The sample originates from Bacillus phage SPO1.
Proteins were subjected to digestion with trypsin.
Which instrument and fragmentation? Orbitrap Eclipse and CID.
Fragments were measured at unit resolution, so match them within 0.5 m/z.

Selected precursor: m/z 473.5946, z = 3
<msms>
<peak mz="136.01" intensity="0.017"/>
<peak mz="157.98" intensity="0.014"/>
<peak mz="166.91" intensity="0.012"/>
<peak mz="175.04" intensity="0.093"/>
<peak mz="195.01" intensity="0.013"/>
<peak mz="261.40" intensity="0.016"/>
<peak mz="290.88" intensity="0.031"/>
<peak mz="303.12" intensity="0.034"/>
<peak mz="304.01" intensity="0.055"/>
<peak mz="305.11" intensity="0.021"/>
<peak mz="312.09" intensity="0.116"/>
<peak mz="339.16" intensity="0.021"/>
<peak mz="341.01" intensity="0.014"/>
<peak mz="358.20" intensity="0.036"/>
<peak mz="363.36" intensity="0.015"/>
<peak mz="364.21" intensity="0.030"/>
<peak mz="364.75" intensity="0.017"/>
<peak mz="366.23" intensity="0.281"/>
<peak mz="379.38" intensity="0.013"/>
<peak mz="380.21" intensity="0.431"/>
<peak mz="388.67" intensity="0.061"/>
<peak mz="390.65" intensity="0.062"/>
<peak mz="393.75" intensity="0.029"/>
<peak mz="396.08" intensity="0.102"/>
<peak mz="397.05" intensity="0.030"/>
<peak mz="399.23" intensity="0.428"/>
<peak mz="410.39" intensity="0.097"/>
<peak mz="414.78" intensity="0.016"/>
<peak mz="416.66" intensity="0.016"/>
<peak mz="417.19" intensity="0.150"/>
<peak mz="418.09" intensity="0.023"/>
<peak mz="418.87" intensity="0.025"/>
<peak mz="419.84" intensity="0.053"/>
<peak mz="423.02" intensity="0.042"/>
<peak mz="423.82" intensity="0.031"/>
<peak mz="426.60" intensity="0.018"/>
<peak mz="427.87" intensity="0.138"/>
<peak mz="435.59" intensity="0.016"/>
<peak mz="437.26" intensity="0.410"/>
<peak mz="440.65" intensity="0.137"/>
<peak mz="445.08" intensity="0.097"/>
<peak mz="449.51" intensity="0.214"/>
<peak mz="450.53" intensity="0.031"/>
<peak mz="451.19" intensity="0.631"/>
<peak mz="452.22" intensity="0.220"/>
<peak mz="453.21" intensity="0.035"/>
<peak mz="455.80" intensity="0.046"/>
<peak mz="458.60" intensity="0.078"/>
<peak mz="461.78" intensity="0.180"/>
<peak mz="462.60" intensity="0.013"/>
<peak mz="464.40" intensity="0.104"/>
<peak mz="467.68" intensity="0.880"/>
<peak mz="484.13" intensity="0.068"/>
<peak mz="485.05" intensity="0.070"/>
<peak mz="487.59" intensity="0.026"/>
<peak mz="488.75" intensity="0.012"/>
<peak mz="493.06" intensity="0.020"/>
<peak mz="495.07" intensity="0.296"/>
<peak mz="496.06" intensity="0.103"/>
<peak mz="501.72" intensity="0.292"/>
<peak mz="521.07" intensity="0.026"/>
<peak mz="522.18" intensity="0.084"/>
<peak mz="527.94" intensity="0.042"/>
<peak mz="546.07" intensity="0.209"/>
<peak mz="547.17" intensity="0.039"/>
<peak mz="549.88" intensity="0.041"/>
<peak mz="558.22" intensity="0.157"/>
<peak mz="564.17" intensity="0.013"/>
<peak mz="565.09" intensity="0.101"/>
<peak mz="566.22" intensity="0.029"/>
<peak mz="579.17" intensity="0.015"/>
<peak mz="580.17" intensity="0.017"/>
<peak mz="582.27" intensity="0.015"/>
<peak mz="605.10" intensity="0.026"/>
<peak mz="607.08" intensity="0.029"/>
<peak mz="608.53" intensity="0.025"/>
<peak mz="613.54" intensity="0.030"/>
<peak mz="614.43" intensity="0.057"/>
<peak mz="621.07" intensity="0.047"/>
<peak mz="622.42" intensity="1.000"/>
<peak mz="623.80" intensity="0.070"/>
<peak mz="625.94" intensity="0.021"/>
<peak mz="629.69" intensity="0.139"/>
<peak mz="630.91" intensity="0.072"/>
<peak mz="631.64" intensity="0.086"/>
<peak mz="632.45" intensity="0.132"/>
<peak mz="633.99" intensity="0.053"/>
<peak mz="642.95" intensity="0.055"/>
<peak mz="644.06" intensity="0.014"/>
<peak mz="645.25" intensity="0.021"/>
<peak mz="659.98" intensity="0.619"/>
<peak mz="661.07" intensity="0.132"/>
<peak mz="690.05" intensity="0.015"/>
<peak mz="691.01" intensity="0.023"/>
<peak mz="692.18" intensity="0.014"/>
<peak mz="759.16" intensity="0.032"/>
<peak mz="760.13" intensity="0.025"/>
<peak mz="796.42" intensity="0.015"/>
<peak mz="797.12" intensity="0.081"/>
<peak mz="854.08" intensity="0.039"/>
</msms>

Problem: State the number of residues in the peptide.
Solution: Number of residues: 9.

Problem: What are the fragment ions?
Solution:
175.04	y1
304.01	y2
417.19	y3
546.07	y4
659.98	y5
399.23	y6++
427.87	y7++
622.42	b3
380.21	b4++
437.26	b5++
501.72	b6++
558.22	b7++
467.68	precursor-H2O+++
418.09	y3 M+1
547.17	y4 M+1
661.07	y5 M+1

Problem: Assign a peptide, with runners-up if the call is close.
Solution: [+304.2071]-FLGHNELER
Posterior probability: 0.99

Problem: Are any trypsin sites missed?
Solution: None.

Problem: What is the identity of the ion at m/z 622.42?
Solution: The signal at m/z 622.42 is annotated b3: the first 3 residues (FLG), charge 1+.